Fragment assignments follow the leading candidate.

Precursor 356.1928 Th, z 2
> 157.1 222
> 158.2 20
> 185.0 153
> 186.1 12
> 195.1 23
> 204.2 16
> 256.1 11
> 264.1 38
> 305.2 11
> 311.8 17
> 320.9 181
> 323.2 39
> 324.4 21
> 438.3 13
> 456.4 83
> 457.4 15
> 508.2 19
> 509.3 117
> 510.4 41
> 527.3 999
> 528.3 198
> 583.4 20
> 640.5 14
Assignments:
204.2,y2
456.4,y4
527.3,y5
264.1,y5 2+
320.9,y6 2+
185.0,b2
323.2,y3-H2O
509.3,y5-H2O
157.1,a2
457.4,y4 isotope
528.3,y5 isotope
Candidates:
1. ALADHGK 98%
PTMs: none
Formula: C30H50N10O10
Calculated monoisotopic mass: 710.3711 Da
Share of listed intensity explained: 90%
Bonds covered: 4 of 6
Protein match: Ribosomal large subunit pseudouridine synthase B (rluB, P35159)
Protein positions: 235-241
Organism: Bacillus subtilis
Order not fixed by the main ion series: D4-H5, G6-K7

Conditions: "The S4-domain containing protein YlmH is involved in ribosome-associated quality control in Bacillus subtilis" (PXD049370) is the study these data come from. The specimen is from Bacillus subtilis subsp. subtilis str. 168. Conditions of this sample: strain: 168; material: cells; medium: LB; extract: anti-FLAG affinity pull-down, in-gel tryptic digest. Proteolysis was carried out with trypsin. Tandem mass spectra were obtained on Q Exactive Plus. Low-resolution MS/MS; allow 0.5 m/z on fragment masses.